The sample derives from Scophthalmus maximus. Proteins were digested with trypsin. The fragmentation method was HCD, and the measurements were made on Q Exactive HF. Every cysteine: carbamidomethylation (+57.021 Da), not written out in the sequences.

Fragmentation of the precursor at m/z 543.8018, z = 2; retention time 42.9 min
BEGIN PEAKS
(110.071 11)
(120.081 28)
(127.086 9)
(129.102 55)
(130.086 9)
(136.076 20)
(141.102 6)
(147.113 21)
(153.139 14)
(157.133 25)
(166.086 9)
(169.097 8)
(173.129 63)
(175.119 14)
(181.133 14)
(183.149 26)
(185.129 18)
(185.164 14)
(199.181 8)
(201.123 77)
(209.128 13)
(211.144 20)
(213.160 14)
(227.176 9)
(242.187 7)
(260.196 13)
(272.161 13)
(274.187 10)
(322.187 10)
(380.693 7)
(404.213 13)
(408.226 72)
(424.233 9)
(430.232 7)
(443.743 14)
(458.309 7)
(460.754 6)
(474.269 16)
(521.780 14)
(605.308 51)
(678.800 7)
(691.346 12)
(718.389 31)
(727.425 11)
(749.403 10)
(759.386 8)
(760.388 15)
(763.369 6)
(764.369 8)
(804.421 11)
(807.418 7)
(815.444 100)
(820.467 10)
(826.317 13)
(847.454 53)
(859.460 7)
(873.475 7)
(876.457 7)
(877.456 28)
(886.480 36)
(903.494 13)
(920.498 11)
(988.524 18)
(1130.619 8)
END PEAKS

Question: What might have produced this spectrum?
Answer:
1. SLAPLMAEVR | high

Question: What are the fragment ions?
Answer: 175.119 y1; 274.187 y2; 474.269 y4; 605.308 y5; 718.389 y6; 815.444 y7; 408.226 y7^2; 886.480 y8; 443.743 y8^2; 201.123 b2; 272.161 b3; 173.129 a2; 141.102 internal-AP-CO; 157.133 internal-LA-CO; 169.097 internal-AP; 183.149 internal-PL-CO; 185.129 internal-LA; 211.144 internal-PL

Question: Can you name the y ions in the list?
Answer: y1, y2, y4, y5, y6, y7 and y8.

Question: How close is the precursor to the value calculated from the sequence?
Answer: The calculated value is m/z 543.8024, and the resulting error is -1.2 ppm.

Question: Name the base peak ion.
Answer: The ion observed at m/z 815.444 is y7. It represents the last 7 residues (PLMAEVR), charge 1+.